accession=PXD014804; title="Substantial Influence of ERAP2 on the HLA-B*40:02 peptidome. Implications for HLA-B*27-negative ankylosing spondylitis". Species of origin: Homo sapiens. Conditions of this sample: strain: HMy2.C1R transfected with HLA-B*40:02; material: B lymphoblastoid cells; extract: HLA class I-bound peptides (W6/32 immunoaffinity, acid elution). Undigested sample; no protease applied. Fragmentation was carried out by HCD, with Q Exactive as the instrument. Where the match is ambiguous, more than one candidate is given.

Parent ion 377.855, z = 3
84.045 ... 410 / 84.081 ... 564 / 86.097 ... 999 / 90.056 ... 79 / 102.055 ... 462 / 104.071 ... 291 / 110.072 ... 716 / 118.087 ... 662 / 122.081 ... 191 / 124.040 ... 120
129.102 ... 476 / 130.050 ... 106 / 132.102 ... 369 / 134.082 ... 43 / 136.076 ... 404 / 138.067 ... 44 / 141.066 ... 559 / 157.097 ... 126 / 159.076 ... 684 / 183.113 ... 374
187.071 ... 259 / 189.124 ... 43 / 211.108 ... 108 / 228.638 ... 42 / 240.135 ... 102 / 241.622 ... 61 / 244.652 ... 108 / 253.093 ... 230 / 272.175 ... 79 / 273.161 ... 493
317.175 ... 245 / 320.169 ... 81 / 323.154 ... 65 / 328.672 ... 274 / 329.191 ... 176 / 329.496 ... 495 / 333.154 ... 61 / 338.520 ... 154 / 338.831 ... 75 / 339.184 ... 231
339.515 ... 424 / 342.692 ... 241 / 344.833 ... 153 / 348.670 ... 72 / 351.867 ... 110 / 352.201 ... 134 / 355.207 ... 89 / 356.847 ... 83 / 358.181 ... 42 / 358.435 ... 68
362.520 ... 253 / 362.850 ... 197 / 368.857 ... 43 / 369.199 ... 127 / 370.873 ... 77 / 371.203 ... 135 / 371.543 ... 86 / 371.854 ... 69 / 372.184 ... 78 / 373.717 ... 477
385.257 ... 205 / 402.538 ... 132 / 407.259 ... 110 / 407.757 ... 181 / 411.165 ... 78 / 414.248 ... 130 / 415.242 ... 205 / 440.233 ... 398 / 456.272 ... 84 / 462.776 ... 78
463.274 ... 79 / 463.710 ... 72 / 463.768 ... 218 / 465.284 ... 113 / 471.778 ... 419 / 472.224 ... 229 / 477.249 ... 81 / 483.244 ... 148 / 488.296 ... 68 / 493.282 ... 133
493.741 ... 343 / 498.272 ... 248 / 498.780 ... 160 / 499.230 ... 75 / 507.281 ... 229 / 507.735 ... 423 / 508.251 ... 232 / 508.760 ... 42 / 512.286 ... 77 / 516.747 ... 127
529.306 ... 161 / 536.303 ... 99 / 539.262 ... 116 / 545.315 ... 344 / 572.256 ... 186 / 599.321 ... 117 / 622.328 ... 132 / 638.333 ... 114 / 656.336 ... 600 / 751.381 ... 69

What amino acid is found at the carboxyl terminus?
Valine, V.

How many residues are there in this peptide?
9 residues long.

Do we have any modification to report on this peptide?
No, none to report.

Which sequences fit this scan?
HDKEYRNAV
Reliability: confident

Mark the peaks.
{"84.045": "imm(E-H2O)", "84.081": "imm(K-NH3)", "102.055": "imm(E)", "110.072": "imm(H)", "118.087": "y1+", "136.076": "imm(Y)", "189.124": "y2+", "253.093": "b2+", "371.854": "precursor-H2O+++", "372.184": "precursor-NH3+++", "440.233": "y7++", "463.710": "b7-NH3++", "472.224": "b7++", "499.230": "b8-NH3++", "507.735": "b8++", "622.328": "y5+", "751.381": "y6+"}

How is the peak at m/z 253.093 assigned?
The ion at m/z 253.093 is b2+, corresponding to the first 2 residues (HD), charge 1+.

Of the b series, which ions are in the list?
b2, b7 and b8.